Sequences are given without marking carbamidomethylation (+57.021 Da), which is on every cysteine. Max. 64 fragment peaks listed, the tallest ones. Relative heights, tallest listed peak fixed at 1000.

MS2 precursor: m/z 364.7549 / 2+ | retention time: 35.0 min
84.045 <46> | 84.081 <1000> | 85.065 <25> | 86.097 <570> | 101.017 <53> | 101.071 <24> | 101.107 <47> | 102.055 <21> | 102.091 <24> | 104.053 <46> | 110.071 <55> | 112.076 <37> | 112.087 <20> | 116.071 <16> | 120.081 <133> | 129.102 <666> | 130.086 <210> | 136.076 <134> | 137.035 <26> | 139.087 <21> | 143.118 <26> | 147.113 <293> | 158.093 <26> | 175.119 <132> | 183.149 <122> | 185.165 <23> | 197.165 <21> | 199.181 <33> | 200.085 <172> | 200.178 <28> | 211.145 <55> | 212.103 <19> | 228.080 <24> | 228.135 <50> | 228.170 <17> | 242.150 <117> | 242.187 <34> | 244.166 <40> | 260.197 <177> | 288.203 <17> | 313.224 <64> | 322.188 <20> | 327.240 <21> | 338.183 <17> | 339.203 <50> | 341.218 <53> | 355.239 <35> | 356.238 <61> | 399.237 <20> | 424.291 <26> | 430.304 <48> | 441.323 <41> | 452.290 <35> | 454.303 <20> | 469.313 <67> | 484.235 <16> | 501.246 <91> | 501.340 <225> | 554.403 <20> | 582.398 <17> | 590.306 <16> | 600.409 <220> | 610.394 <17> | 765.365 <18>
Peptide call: KVAGILK
Chance of being right: 99%
Not ruled out: none
PTMs: none
Precursor mass error: -0.5 ppm
Cleavages seen: 5 of 6
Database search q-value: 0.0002
From protein: glutamate dehydrogenase [NAD(P)(+)] (692939, Q2F5R4)
Residues: 97-103
Protein's organism: Bombyx mori
Fragment matches:
y(1) 147.113
y(2) 260.197
y(4) 430.304
y(5) 501.340
y(6) 600.409
b(2) 228.170
b(5) 469.313
b(6) 582.398
y(1)-H2O 129.102
y(1)-NH3 130.086
y(2)-H2O 242.187
b(2)-NH3 211.145
b(4)-NH3 339.203
b(5)-NH3 452.290
a(1) 101.107
a(2) 200.178
a(6) 554.403
precursor-NH3++ 356.238
internal VAG 228.135
internal AGI 242.150
internal VAGI 341.218
K-NH3 immonium 84.081
L/I immonium 86.097

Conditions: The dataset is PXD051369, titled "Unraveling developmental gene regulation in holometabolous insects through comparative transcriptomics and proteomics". Organism(s): Bombyx mori. Sample conditions: material: whole animal; time: egg, freshly laid (white); stage: egg. The digestion used trypsin. Acquired on Orbitrap Exploris 480 with HCD.